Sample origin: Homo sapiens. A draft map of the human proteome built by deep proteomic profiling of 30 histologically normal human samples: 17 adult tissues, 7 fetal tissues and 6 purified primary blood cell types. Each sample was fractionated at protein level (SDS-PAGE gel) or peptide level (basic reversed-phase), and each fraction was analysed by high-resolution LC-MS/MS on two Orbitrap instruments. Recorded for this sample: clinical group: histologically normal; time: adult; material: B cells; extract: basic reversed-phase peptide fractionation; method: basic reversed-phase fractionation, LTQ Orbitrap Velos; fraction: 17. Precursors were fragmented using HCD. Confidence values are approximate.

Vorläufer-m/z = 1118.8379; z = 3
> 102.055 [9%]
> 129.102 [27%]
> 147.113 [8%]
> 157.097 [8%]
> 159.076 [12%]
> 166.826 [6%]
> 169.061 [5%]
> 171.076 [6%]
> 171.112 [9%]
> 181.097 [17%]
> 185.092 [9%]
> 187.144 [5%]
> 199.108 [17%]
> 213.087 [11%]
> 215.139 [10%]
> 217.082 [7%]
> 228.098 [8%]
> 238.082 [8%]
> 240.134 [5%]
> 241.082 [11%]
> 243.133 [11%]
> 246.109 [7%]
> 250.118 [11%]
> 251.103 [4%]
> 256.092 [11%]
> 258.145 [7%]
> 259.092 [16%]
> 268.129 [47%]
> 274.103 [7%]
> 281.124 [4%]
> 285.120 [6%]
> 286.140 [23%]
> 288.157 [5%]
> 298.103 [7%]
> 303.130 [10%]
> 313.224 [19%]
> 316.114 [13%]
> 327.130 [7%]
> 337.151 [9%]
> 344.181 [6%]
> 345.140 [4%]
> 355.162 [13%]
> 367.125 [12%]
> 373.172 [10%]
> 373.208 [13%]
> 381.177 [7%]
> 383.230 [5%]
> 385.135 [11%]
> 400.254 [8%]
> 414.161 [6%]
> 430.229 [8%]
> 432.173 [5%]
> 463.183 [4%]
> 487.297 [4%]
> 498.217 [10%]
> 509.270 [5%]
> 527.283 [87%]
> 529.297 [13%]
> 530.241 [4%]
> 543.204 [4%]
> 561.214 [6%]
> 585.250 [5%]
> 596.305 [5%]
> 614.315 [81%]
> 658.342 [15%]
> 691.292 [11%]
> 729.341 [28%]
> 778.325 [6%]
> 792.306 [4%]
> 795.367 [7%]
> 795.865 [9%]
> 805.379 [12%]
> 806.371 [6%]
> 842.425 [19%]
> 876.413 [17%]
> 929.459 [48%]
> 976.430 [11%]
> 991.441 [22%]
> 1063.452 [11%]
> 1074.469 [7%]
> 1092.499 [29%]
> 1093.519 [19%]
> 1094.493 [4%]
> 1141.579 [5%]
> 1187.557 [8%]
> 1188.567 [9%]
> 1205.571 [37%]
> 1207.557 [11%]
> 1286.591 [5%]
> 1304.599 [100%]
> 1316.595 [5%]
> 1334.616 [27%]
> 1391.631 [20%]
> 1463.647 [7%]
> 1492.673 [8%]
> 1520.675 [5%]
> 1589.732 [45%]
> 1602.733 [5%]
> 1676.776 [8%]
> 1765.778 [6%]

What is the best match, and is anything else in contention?
KALSEEM[Oxidation]ADTLEEGSASPTSPDYSLDSPGPEK (0.99)

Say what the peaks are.
y1+ = 147.113; y3+ = 373.208; y4+ = 430.229; y5+ = 527.283; y6+ = 614.315; y7+ = 729.341; y8+ = 842.425; y9+ = 929.459; y11+ = 1207.557; y12+ = 1304.599; y13+ = 1391.631; y14+ = 1492.673; y15+ = 1589.732; y15++ = 795.367; y16+ = 1676.776; b3+ = 313.224; b4+ = 400.254; b5+ = 529.297; b6+ = 658.342; b7+ = 805.379; b8+ = 876.413; b9+ = 991.441; b11+ = 1205.571; b12+ = 1334.616; b13+ = 1463.647; b14+ = 1520.675; b17+ = 1765.778; y1-H2O+ = 129.102; y2-H2O+ = 258.145; y5-H2O+ = 509.270; y6-H2O+ = 596.305; y12-H2O+ = 1286.591; b4-NH3+ = 383.230; b11-CH4SO+ = 1141.579; b11-H2O+ = 1187.557; b12-H2O+ = 1316.595; internal SP-CO = 157.097; internal SA = 159.076; internal PT-CO = 171.112; internal PT-H2O = 181.097; internal SP = 185.092; internal TL-CO = 187.144; internal PT = 199.108; internal PD = 213.087; internal TL = 215.139; internal SE = 217.082; internal SAS-H2O = 228.098; internal EE-H2O = 241.082; internal LE = 243.133; internal SAS = 246.109; internal YS = 251.103; internal EGS-H2O = 256.092; internal EE = 259.092; internal SPT-H2O = 268.129; internal EGS = 274.103; internal SPT = 286.140; internal EEG-H2O = 298.103; internal GSAS = 303.130; internal EEG = 316.114; internal TLE = 344.181; internal EGSA = 345.140; internal SPTS = 373.172; internal PGPE = 381.177; internal SPDY = 463.183; internal PTSPD = 498.217; internal PDYSLD = 691.292; immonium E = 102.055; y15++ isotope = 795.865; b11-H2O+ isotope = 1188.567